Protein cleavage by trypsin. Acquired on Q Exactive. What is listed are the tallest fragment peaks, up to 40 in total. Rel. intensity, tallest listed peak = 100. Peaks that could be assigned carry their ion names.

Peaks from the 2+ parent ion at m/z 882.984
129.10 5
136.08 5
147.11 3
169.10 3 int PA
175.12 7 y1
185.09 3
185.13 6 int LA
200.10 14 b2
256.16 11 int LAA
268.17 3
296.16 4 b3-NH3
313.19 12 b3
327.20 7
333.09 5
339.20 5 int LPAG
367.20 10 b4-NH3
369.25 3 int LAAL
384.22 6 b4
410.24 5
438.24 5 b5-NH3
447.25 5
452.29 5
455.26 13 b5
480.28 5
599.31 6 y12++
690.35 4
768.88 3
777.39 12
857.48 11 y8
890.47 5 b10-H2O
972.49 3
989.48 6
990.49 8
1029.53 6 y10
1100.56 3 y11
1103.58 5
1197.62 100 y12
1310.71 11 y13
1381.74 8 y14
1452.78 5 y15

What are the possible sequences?
AQLAALPAGDVAAAELQR, probability 99%

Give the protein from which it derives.
Ubiquitin carboxyl-terminal hydrolase (PANT1444_LOCUS3890, A0A7S0E4U7), residues 227 to 244.